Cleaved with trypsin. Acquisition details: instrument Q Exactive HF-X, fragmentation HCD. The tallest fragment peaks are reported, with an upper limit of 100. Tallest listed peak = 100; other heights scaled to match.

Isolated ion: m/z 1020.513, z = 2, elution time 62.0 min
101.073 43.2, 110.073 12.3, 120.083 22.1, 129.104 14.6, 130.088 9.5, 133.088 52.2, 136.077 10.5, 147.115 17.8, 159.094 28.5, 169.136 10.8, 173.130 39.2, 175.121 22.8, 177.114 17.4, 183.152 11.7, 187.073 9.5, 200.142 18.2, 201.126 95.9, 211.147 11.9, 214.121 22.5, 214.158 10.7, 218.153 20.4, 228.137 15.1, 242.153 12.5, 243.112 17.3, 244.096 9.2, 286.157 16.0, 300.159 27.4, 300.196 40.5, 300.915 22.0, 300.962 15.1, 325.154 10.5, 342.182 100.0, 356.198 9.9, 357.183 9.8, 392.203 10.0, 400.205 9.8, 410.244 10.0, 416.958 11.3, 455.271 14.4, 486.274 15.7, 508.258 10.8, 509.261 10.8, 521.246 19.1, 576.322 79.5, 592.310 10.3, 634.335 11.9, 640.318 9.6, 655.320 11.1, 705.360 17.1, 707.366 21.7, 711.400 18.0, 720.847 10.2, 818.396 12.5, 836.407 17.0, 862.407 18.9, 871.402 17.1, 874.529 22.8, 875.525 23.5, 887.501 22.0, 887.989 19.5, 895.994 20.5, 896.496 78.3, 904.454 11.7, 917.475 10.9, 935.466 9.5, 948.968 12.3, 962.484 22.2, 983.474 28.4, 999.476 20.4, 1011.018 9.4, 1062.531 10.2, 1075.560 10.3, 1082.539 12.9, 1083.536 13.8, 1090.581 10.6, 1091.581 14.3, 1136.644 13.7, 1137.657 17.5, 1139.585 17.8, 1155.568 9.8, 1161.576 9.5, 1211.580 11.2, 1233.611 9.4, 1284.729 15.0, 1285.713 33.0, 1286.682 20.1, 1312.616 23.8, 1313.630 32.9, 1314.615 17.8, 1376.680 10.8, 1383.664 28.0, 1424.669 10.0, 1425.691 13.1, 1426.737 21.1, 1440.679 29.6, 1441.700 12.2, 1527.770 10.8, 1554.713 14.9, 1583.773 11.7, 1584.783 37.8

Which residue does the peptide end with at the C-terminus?
K (lysine).

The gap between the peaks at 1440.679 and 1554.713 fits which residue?
The gap equals 114.034 and corresponds to asparagine (N), which has a residue mass of 114.043.

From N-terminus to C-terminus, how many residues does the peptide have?
A total of 18 residues.

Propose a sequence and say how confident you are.
* TVVWNGPM[Oxidation]GVFEMPNFAK, 90%

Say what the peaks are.
imm(F) = 120.083, y1-H2O = 129.104, y1-NH3 = 130.088, y1 = 147.115, imm(W) = 159.094, a2 = 173.130, y2-H2O = 200.142, b2 = 201.126, y2 = 218.153, b3 = 300.196, int VWN = 400.205, b4 = 486.274, y5 = 576.322, b6-NH3 = 640.318, y6 = 707.366, y13(2+) = 720.847, y7-H2O = 818.396, y7 = 836.407, y15-NH3(2+) = 862.407, y8 = 983.474, y9 = 1082.539, y9+i = 1083.536, y10 = 1139.585, y13-CH4SO = 1376.680, y12 = 1383.664, y13 = 1440.679, y14 = 1554.713